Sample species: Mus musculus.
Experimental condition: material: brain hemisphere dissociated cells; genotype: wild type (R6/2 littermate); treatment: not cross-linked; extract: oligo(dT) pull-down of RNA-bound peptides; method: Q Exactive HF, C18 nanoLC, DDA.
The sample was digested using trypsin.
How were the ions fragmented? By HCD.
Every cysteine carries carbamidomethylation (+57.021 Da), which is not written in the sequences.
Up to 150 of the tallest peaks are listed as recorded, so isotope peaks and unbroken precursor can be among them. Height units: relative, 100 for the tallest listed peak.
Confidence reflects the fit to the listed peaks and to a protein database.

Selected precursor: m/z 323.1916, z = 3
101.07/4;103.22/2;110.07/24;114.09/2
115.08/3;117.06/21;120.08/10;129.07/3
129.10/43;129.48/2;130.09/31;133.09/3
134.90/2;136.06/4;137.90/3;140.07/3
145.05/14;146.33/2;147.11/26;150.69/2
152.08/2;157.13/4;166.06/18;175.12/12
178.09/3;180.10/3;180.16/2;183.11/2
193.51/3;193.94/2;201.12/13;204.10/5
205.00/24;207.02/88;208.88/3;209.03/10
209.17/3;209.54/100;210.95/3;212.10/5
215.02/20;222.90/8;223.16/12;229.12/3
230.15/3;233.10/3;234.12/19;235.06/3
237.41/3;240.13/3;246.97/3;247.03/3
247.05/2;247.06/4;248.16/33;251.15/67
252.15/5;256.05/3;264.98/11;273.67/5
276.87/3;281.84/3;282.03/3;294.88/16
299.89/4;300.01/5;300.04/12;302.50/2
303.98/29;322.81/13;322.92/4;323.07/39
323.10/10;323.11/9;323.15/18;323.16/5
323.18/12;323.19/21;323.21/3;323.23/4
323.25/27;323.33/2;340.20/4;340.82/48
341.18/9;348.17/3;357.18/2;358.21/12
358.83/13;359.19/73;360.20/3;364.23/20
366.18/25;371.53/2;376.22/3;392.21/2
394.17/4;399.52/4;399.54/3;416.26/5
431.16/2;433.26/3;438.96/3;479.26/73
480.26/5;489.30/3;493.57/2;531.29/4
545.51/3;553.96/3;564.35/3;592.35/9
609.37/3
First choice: IHIDLQTK
Confidence in the match: 0.99
Theoretical neutral mass: 966.5498 Da
Share of listed intensity explained: 38%
Backbone bonds with an ion: 6 of 7
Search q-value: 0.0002
Protein: N-acyl-phosphatidylethanolamine-hydrolyzing phospholipase D (Napepld, Q8BH82)
Species: Mus musculus
Observed mass: 966.553 Da
Residues whose order the peaks leave open: I1-H2
Fragment matches:
- imm Q, 101.07
- imm H, 110.07
- y1-H2O, 129.10
- y1-NH3, 130.09
- y1, 147.11
- y3-NH3²⁺, 180.10
- a2, 223.16
- y2-H2O, 230.15
- b4²⁺, 240.13
- y2, 248.16
- b2, 251.15
- b2 iso1, 252.15
- precursor³⁺, 323.19
- int. DLQ, 357.18
- y3-H2O, 358.21
- y3-NH3, 359.19
- y3-NH3 iso1, 360.20
- b3, 364.23
- int. HID, 366.18
- y3, 376.22
- b4, 479.26
- b4 iso1, 480.26
- y4, 489.30
- a5, 564.35
- b5, 592.35